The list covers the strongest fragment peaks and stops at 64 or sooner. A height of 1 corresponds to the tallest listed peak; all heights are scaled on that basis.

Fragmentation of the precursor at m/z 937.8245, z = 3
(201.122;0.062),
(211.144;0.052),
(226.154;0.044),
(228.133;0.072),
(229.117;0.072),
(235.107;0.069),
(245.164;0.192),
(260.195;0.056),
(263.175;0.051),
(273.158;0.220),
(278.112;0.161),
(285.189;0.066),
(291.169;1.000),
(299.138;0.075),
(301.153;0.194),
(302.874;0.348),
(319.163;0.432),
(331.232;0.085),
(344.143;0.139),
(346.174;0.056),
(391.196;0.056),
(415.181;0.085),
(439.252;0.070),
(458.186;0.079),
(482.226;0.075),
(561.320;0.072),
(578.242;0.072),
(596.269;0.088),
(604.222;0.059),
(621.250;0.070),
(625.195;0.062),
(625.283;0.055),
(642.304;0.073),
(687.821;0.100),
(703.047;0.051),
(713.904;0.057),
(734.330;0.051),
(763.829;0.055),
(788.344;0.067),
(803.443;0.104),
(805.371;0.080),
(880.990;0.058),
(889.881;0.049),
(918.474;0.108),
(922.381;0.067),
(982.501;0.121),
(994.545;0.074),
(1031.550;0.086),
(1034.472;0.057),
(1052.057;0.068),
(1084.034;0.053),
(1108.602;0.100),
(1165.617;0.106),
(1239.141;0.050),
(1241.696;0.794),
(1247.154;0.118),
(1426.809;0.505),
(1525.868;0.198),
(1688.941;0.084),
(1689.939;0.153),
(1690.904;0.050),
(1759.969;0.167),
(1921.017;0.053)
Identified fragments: 260.20 y2; 331.23 y3; 561.32 y5; 803.44 y7; 918.47 y8; 1031.55 y9; 1241.70 y11; 1426.81 y13; 713.90 y13++; 1525.87 y14; 1688.94 y15; 1759.97 y16; 994.55 y18++; 1052.06 y19++; 1108.60 y20++; 1165.62 y21++; 1247.15 y22++; 319.16 b2; 482.23 b3; 596.27 b4; 301.15 b2-H2O; 922.38 b7-NH3; 1034.47 b8-H2O; 291.17 a2; 201.12 internal LD-CO; 211.14 internal PL; 226.15 internal KP; 228.13 internal NL; 229.12 internal LD; 235.11 internal AY; 278.11 internal YN; 285.19 internal VGK; 344.14 internal LDD; 391.20 internal YNL; 415.18 internal DDIA; 439.25 internal PLID; 458.19 internal NLDD; 1689.94 y15 isotope
Interpretation: [Acetyl]-LYYNLDDIAYVGKPLIDIETEALK
Estimated confidence: 75%
Close rivals: none

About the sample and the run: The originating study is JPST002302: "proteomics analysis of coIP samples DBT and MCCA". Taxonomy: Mus musculus. Sample conditions: genotype: wild type; treatment: anti-DBT antibody pull-down. Protease: trypsin. Fragment spectra were generated by HCD and measured on Q Exactive.